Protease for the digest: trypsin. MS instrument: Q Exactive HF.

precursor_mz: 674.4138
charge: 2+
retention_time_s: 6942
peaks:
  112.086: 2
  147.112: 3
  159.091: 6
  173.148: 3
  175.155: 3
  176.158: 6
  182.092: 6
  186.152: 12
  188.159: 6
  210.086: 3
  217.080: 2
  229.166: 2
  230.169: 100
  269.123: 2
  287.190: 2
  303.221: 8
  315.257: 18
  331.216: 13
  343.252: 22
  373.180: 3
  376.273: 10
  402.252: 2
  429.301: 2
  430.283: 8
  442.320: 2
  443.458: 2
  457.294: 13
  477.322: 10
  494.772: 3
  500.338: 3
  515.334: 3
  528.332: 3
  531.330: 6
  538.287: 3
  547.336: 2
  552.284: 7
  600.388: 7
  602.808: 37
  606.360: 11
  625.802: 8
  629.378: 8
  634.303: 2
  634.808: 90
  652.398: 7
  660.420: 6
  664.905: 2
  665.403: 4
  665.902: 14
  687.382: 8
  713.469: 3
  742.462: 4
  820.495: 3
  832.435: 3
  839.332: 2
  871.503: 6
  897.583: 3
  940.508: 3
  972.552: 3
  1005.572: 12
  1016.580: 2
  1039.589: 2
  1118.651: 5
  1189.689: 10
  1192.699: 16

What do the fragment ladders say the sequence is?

Precursor neutral mass is 1346.813 Da (m/z 674.4138, charge state 2+).

y series read C-terminus first; origin at water plus a proton (19.018):
y1 376.273: +357.255 = K(+229.16)
y2 477.322: +101.049 = T
y3 606.360: +129.038 = E
y5 820.495: +214.135 = a mass that would fit L/I + T
y7 1005.572: +185.077 = a mass that would fit A + N, or G + Q
Last y ion to whole peptide (MH+): 342.25 = L/I with the terminal +229.16

b-ion ladder, read starting at the N-terminus, from a single proton (1.007):
b1 343.252: +342.245 = L/I with the terminal +229.16
b2 457.294: +114.042 = N
b3 528.332: +71.038 = A
b4 629.378: +101.046 = T
b5 742.462: +113.084 = L/I
b6 871.503: +129.041 = E
b7 972.552: +101.049 = T
The last b ion falls 357.26 short of MH+ minus water, which corresponds to K(+229.16)

The assignment is [TMT6plex]-INATLETK[TMT6plex], and calculation gives its mass as 1346.818 Da. The steps do not tell L from I, so the letters chosen there are not shown by the ladders.

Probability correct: 0.99
Ions assigned:
  230.17 cleaved tag
  315.26 a1
  343.25 b1
  376.27 y1
  429.30 a2
  457.29 b2
  477.32 y2
  494.77 y7-NH3++
  500.34 a3
  528.33 b3
  606.36 y3
  629.38 b4
  665.40 prec-H2O++
  665.90 prec-NH3++
  742.46 b5
  820.50 y5
  871.50 b6
  972.55 b7
  1005.57 y7